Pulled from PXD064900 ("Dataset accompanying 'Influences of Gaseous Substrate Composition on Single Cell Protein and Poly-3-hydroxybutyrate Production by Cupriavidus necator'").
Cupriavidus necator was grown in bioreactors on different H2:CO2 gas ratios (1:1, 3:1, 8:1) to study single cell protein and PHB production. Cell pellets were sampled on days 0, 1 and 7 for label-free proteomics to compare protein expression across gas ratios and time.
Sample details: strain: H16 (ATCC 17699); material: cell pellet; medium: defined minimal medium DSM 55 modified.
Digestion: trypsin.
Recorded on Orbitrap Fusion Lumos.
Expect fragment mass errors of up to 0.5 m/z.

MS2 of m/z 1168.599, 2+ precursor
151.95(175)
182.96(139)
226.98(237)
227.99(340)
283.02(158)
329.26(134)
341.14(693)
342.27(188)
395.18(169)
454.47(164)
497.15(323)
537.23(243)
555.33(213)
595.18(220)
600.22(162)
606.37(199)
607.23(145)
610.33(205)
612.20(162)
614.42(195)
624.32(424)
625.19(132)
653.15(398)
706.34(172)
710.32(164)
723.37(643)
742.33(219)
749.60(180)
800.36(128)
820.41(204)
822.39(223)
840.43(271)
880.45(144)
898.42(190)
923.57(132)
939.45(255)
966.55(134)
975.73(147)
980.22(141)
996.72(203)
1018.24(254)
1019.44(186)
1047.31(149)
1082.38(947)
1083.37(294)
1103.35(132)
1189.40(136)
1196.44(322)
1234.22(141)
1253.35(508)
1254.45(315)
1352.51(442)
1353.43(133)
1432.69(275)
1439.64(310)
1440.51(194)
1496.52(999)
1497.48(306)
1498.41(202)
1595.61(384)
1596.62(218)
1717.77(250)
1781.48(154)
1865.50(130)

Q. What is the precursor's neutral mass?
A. It comes to 2335.183 Da, via (m/z − 1.00728) × 2.

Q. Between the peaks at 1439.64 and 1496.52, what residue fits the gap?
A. Subtraction gives 56.88, which matches the residue mass of glycine (G) (57.02).

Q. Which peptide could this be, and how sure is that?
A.
1) IINITSVVGSVGNPGQM(ox)NYSAAK	confident, 99%

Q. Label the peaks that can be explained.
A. 653.15 -> y6+, 800.36 -> y7+, 1082.38 -> y10+, 1196.44 -> y11+, 1253.35 -> y12+, 1352.51 -> y13+, 1439.64 -> y14+, 1496.52 -> y15+, 1595.61 -> y16+, 226.98 -> b2+, 341.14 -> b3+, 555.33 -> b5+, 840.43 -> b8+, 537.23 -> b5-H2O+, 624.32 -> b6-H2O+, 723.37 -> b7-H2O+, 822.39 -> b8-H2O+, 880.45 -> b9-NH3+, 966.55 -> b10-H2O+, 1083.37 -> y10+ isotope, 1254.45 -> y12+ isotope, 1353.43 -> y13+ isotope, 1440.51 -> y14+ isotope, 1497.48 -> y15+ isotope, 1596.62 -> y16+ isotope